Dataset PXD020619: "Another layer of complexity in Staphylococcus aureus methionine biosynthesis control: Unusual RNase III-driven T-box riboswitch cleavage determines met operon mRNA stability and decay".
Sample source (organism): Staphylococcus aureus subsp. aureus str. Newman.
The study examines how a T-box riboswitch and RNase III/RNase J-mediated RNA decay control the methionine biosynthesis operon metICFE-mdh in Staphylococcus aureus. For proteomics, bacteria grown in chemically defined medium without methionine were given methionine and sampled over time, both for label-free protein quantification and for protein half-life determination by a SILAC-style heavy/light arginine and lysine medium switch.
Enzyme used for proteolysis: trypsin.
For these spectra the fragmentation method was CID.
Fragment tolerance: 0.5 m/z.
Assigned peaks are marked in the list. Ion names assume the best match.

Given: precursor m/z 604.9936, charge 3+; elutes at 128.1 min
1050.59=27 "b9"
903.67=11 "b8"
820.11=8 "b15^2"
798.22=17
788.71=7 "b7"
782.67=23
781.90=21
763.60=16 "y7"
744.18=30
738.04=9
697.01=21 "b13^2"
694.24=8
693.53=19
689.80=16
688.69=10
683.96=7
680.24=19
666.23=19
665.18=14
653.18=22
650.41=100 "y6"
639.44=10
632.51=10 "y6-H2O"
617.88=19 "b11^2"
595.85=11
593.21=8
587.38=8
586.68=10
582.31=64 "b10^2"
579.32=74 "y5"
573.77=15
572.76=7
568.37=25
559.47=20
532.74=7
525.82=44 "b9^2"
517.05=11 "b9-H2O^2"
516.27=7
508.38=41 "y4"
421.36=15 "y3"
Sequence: FGIKENVDFIAASFVR, high
PTMs: none | Molecular formula: C85H129N21O23 | Calculated monoisotopic mass: 1811.9570 Da | Precursor error: +1.1 ppm | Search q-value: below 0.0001 | From protein: Pyruvate kinase (pyk, Q99TG5) | Residues: 180-195 | Organism: Staphylococcus aureus | Measured neutral mass: 1811.959 Da | Residues whose order the peaks leave open: F1-V7, F14-V15